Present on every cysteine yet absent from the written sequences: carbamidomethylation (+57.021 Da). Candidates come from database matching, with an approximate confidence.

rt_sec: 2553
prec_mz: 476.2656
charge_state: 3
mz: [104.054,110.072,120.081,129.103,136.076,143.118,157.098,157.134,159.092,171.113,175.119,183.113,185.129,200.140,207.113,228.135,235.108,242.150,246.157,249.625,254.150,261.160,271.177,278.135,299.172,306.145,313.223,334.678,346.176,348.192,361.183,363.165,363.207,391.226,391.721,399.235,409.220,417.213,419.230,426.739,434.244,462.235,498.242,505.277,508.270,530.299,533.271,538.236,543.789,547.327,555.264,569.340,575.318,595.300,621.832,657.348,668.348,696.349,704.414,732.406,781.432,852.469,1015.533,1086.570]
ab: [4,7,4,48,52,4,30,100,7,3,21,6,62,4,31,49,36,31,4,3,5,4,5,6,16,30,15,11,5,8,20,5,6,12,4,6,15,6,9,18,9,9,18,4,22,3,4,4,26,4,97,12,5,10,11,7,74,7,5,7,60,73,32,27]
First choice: LAGVAYALLGHGER (0.99)
Precursor error: +1.5 ppm | Intensity explained: 85% | Backbone bonds with an ion: 12 of 13 | Source protein: Beta-lactamase regulator AmpE (ampE, A0A6L9JLE0) | Protein positions: 203-216 | Measured neutral mass: 1425.775 Da
Peak annotations: y1+ (175.12), y3+ (361.18), y4+ (498.24), y4++ (249.63), y5+ (555.26), y5++ (278.14), y6+ (668.35), y6++ (334.68), y7+ (781.43), y8+ (852.47), y8++ (426.74), y9+ (1015.53), y9++ (508.27), y10+ (1086.57), y10++ (543.79), y12++ (621.83), y13++ (657.35), b2+ (185.13), b3+ (242.15), b6+ (575.32), y5-NH3+ (538.24), a2+ (157.13), a6+ (547.33), internal-GV-CO (129.10), internal-VA-CO (143.12), internal-GV (157.10), internal-VA (171.11), internal-AY-CO (207.11), internal-AGV (228.14), internal-AY (235.11), internal-AGVA (299.17), internal-AYA (306.15), internal-YAL (348.19), internal-AYAL (419.23), immonium H (110.07), immonium Y (136.08)

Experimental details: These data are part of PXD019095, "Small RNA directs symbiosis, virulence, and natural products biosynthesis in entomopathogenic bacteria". The biological source of the sample is Photorhabdus laumondii. The study examines how the Hfq-dependent small RNA ArcZ controls specialized metabolite production in entomopathogenic bacteria by base-pairing with the mRNA of the repressor HexA. Label-free proteomics of bacterial cell pellets was used alongside transcriptomics to describe the regulon. The digestion used trypsin. The instrument was Q Exactive.